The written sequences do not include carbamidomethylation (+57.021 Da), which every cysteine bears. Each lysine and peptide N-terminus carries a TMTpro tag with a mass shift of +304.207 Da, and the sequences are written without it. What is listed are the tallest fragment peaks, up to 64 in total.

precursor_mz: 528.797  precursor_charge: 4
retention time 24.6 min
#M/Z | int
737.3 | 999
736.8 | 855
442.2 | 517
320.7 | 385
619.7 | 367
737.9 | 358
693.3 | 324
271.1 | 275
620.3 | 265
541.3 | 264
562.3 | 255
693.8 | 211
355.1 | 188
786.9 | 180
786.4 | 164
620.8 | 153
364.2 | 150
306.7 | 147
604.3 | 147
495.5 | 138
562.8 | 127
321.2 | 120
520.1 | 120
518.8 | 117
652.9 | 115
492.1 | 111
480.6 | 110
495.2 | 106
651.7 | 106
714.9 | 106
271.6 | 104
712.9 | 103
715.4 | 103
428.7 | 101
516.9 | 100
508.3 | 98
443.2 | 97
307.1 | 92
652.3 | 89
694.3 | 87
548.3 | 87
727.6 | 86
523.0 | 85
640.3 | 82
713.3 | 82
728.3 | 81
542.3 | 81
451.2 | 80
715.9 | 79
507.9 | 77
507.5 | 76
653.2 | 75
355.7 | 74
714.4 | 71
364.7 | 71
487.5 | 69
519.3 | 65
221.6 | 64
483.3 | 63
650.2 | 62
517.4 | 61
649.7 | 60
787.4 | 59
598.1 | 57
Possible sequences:
* HVVSFDSSRPTSGK: almost certain, 99%
Modified residues: only the fixed ones
Formula: C80[13C]14H152N22[15N]4O28
Theoretical neutral mass: 2111.1620 Da
From protein: Zinc finger protein Aiolos (IKZF3, Q9UKT9)
Residues: 104-117
Species: Homo sapiens
Order not shown by the fragments: S7-S12
Assignments: 221.6 [b1 2+]; 271.1 [b2 2+]; 320.7 [b3 2+]; 364.2 [b4 2+]; 442.2 [b1]; 443.2 [b1 13C]; 451.2 [y1]; 495.5 [b6 2+]; 508.3 [y2]; 541.3 [b2]; 542.3 [b2 13C]; 562.3 [y8 2+]; 619.7 [y9 2+]; 640.3 [b3]; 693.3 [y10 2+]; 737.3 [y11 2+]; 786.4 [y12 2+]

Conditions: Organism of origin: Homo sapiens. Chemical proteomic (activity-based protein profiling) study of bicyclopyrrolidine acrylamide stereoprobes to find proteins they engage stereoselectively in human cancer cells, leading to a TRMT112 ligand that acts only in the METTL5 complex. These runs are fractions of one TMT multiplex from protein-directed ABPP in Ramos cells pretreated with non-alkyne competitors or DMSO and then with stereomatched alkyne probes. Experimental condition: strain: Ramos; material: cells; extract: streptavidin enrichment of probe-labelled proteins (protein-directed ABPP); method: TMT multiplex, MS3, Orbitrap; multiplexed conditions: DMSO or competitors FWG-1A, FWG-1B, FWG-2A, FWG-2B (50 µM, 3 h) followed by alkyne probes FWG-3A, FWG-3B, FWG-4A, FWG-4B (10 µM, 1 h); fraction: 10. For digestion, trypsin was used. Fragment ions were generated by CID. The fragment scans are low resolution (about ±0.5 m/z).